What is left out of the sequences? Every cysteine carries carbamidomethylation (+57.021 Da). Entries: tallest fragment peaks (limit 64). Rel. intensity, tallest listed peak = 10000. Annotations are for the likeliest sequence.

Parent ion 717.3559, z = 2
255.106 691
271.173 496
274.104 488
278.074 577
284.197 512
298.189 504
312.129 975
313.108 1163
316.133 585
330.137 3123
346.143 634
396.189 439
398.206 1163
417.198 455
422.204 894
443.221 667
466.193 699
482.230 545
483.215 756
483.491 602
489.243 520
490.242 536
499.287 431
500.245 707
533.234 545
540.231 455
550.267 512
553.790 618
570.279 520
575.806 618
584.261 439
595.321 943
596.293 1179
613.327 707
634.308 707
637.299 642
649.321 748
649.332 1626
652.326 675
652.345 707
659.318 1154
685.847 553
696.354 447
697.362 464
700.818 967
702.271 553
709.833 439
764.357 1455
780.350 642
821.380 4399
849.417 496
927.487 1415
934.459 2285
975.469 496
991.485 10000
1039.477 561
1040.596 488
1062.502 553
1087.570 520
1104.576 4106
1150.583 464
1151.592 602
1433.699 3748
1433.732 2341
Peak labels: 991.485 -> y10, 821.380 -> y8, 1104.576 -> y11, 1433.699 -> precursor, 330.137 -> b3, 934.459 -> y9, 649.332 -> y6, 764.357 -> y7, 927.487 -> y10-64, 596.293 -> b6-17, 312.129 -> b3-18, 595.321 -> b6-18, 422.204 -> y4, 483.215 -> b5-17, 500.245 -> b5, 613.327 -> b6, 652.345 -> b7-18, 443.221 -> b4, 482.230 -> b5-18, 533.234 -> y5-17, 284.197 -> int. LGL, 550.267 -> y5
Likeliest peptide: NSQLGLGDVQM(ox)AGK - near certain
Chemical formula: C58H100N18O22S | Monoisotopic mass: 1432.6980 Da | Error: -0.5 ppm | Share of listed intensity explained: 61% | Protein match: Cell elongation specific D,D-transpeptidase (CCNA_01615, A0A0H3C8J0) | Species: Caulobacter vibrioides | Neutral mass: 1432.697 Da | Order not shown by the fragments: N1-Q3, M11-K14

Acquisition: Sampled organism(s): Caulobacter vibrioides NA1000. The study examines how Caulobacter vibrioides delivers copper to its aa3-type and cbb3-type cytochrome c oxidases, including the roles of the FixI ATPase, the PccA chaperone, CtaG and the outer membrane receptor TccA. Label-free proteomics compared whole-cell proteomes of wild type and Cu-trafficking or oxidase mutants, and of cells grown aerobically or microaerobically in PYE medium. The sample: strain: NA1000; material: whole cells. The proteins had been digested by trypsin. Spectrometer: timsTOF Pro.